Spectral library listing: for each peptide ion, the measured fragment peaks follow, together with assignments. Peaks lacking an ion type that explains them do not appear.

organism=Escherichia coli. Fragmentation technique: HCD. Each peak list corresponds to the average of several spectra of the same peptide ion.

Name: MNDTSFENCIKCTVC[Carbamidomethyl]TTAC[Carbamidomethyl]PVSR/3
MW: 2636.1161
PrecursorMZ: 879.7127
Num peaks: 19
217.082 6 int(DT)
229.064 13 b2-NH3
230.077 12 int(ND)
246.090 30 b2
262.151 17 y2
331.123 5 int(NDT)
344.092 10 b3-NH3
361.117 37 b3
444.155 5 b4-H2O
445.139 11 b4-NH3
458.273 47 y4
462.165 18 b4
618.302 33 y5
689.335 28 y6
790.390 36 y7
891.433 30 y8
1051.465 100 y9
1150.540 19 y10
1251.577 12 y11
Chance of being right: 99%

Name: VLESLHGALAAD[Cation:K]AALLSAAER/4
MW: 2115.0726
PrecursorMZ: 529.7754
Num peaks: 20
110.071 87 Imm-H
158.094 15 y1-NH3
175.120 100 y1
185.165 81 a2
213.160 18 b2
446.238 29 y4
525.591 24 y16^3
533.268 94 y5
608.288 72 b12^2
643.808 22 b13^2
646.354 60 y6
673.006 20 y20^3
679.327 18 b14^2
710.370 17 y15-H2O^2
710.856 15 y15-NH3^2
719.360 36 y15^2
759.442 22 y7
787.883 19 y16^2
830.466 18 y8
901.524 32 y9
Chance of being right: 99%

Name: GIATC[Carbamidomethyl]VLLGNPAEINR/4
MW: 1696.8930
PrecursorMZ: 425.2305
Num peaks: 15
169.098 10 int(PA)
171.114 18 b2
175.120 29 y1
200.140 17 int(IN-CO)
228.135 8 int(IN)
272.137 9 y2-NH3
285.158 7 int(LGN)
289.163 8 y2
350.194 37 y6^2
402.248 27 y3
513.281 12 y4-H2O
531.291 100 y4
602.329 39 y5
699.382 45 y6
870.446 10 y8
Chance of being right: 99%